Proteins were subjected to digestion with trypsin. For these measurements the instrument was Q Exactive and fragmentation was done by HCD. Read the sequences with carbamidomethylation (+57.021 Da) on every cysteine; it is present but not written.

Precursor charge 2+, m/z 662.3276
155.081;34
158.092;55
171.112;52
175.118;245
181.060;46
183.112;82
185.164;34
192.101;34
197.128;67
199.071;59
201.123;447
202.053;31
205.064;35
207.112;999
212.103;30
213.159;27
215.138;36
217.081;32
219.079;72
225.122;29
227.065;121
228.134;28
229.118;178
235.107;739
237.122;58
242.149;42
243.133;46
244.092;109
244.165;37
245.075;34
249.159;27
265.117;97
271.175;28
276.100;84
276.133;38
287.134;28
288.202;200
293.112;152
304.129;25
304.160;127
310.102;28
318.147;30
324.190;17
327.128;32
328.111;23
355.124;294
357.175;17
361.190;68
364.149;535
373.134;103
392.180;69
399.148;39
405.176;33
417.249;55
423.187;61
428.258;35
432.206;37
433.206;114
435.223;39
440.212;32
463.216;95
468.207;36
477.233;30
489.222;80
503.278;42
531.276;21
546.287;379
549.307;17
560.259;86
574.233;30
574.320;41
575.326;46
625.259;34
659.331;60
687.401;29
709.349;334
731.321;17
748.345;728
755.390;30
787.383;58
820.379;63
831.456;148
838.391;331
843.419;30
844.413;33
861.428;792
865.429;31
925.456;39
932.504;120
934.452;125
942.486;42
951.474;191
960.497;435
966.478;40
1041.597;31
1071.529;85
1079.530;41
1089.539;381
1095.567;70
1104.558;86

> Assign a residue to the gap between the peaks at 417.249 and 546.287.
Difference 129.038, in line with glutamate (E) (residue mass 129.043).

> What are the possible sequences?
  AYEVLSDEELR - confident

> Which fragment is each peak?
175.12 [y1], 288.20 [y2], 417.25 [y3], 546.29 [y4], 748.35 [y6], 861.43 [y7], 960.50 [y8], 1089.54 [y9], 235.11 [b2], 364.15 [b3], 463.22 [b4], 158.09 [y1-NH3], 271.18 [y2-NH3], 731.32 [y6-NH3], 843.42 [y7-H2O], 942.49 [y8-H2O], 1071.53 [y9-H2O], 207.11 [a2], 435.22 [a4], 183.11 [internal-LS-H2O], 185.16 [internal-VL-CO], 201.12 [internal-LS], 213.16 [internal-VL], 215.14 [internal-EL-CO], 225.12 [internal-EL-H2O], 229.12 [internal-EV], 243.13 [internal-EL], 265.12 [internal-YE-CO], 293.11 [internal-YE], 392.18 [internal-YEV]
Another precursor seems to contribute: EDQLEYLEER (2+, m/z 662.31): 245.08 [b2], 304.16 [y2], 373.13 [b3], 433.21 [y3], 709.35 [y5], 838.39 [y6], 951.47 [y7], 1079.53 [y8]